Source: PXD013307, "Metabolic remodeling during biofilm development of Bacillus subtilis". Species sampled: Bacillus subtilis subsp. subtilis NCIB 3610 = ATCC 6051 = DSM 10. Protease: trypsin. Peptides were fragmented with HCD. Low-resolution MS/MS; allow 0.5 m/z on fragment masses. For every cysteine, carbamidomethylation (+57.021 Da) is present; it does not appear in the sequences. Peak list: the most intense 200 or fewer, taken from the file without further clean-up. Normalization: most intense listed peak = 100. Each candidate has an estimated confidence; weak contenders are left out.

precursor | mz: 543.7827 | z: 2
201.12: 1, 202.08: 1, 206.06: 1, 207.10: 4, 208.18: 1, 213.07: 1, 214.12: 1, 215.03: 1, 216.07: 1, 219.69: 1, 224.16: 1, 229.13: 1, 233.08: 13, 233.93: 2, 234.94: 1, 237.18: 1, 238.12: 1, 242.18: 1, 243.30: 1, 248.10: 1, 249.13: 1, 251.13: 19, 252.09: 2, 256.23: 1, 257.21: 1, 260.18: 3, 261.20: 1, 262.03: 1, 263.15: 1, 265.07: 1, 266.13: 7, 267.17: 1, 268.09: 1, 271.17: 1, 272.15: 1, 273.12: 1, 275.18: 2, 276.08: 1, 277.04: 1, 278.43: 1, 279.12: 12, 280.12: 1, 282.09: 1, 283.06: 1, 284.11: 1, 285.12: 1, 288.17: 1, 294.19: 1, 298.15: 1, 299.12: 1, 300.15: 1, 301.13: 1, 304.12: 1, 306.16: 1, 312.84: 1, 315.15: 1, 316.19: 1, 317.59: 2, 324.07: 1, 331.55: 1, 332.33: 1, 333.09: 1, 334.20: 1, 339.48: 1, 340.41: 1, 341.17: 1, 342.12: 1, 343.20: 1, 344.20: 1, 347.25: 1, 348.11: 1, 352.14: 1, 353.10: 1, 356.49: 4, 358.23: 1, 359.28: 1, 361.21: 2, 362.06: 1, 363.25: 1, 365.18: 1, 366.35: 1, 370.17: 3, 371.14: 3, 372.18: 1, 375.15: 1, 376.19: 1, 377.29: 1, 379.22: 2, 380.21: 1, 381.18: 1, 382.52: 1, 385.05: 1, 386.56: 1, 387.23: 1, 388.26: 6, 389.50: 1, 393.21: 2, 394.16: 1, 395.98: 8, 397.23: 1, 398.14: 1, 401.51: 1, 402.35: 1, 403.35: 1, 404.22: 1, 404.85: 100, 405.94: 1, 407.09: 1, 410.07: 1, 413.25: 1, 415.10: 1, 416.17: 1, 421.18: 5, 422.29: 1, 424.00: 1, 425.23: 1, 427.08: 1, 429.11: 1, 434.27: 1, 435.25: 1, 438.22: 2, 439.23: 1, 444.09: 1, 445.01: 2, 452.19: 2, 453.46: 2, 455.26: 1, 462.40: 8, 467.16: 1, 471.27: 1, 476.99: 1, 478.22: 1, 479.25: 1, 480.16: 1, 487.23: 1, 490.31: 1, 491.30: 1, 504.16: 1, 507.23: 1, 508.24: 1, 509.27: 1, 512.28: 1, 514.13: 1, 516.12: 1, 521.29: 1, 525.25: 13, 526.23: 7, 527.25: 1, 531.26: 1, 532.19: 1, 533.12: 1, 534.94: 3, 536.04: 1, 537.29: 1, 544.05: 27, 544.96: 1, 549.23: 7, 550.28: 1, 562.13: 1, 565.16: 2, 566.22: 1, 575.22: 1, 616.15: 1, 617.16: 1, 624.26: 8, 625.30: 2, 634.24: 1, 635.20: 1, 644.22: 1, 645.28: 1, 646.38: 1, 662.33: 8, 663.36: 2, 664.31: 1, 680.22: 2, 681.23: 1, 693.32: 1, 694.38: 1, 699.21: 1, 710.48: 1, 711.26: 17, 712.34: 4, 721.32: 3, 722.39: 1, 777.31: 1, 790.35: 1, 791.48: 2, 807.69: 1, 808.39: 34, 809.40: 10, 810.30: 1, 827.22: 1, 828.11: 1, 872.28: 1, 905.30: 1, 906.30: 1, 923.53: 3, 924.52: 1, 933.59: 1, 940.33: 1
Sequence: YDPSVHQLK - 99%
Mods: none | Monoisotopic mass: 1085.5506 Da | Mass error: +0.3 ppm | Share of listed intensity explained: 51% | Cleavages seen: 6 of 8 | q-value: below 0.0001 | Organism: Bacillus subtilis
Peak annotations: a2 = 251.13 | y2 = 260.18 | b2 = 279.12 | y3-H2O = 370.17 | y3-NH3 = 371.14 | y3-NH3 13C = 372.18 | y3 = 388.26 | y7(2+) = 404.85 | y4 = 525.25 | p-H2O(2+) = 534.94 | y5 = 624.26 | y5 13C = 625.30 | y6 = 711.26 | y6 13C = 712.34 | y7-NH3 = 791.48 | y7 = 808.39